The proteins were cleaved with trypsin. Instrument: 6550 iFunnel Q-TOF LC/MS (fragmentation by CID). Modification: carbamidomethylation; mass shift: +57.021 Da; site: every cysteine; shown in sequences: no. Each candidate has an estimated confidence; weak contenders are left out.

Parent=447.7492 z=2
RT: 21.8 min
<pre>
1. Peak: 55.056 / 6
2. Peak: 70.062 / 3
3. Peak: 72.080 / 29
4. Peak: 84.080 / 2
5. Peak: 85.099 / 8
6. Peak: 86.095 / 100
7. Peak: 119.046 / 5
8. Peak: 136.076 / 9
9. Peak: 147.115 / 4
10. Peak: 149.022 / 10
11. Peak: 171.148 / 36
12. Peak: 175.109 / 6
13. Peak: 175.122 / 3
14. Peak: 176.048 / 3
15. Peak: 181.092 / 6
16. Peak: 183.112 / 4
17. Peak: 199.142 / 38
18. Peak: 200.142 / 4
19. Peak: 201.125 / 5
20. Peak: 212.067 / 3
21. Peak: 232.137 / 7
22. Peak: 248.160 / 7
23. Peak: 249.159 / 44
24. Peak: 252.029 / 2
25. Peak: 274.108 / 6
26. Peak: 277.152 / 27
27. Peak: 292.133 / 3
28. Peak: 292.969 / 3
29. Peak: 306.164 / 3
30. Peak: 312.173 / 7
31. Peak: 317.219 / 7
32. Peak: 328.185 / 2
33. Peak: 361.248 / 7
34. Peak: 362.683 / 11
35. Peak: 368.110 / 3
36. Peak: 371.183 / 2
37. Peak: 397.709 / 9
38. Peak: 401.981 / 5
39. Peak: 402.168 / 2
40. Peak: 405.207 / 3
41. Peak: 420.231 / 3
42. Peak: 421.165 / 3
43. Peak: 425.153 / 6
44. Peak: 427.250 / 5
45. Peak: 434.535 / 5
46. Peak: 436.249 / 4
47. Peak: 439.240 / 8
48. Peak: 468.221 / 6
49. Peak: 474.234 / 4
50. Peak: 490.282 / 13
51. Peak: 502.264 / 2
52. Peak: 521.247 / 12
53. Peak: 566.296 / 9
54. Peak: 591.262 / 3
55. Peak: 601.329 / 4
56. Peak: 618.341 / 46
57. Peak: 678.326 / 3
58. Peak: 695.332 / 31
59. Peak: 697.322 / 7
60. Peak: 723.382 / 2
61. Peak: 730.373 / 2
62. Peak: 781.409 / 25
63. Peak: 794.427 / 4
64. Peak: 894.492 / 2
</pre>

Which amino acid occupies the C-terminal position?
The residue is lysine (K).

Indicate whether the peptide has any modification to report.
No, none to report.

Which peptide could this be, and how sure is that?
IYQELTK
Assignment confidence: firm

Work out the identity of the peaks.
{"84.080": "immonium K-NH3", "86.095": "immonium L/I", "136.076": "immonium Y", "147.115": "y1", "248.160": "y2", "249.159": "a2", "277.152": "b2", "361.248": "y3", "405.207": "b3", "439.240": "prec-NH3^2+", "490.282": "y4", "601.329": "y5-NH3", "618.341": "y5", "730.373": "b6-H2O", "781.409": "y6", "894.492": "prec"}